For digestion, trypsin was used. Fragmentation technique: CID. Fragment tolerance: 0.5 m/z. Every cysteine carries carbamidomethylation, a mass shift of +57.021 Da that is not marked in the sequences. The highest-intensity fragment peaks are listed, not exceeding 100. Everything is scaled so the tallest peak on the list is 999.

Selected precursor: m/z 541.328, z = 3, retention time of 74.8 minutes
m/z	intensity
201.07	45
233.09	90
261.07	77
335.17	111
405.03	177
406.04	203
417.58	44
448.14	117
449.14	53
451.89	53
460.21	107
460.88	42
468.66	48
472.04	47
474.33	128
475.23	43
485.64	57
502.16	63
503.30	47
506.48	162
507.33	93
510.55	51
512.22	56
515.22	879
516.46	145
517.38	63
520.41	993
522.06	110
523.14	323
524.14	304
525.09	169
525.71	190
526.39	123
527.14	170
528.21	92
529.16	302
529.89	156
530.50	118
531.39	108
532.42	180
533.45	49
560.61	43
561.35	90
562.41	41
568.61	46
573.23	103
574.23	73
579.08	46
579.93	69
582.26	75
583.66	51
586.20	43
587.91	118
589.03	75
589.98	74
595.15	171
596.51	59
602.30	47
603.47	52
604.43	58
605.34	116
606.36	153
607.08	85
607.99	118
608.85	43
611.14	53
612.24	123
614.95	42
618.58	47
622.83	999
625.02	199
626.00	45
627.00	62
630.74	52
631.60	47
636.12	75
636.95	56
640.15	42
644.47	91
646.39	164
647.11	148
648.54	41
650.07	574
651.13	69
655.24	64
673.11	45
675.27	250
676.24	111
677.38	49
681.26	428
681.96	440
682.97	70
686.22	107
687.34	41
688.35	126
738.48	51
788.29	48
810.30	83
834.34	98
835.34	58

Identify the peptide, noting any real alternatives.
KFLIAFNINLLSTK
Confidence in the match: 99%
Competing matches: none in contention

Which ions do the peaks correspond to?
335.17 y3
448.14 y4
474.33 b8^2+ or a4
561.35 y5
562.41 y5 isotope
573.23 b5
587.91 b10^2+
644.47 b11^2+
675.27 y6
676.24 y6 isotope
834.34 b7
835.34 b7 isotope

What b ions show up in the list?
b5, b7, b10 and b11.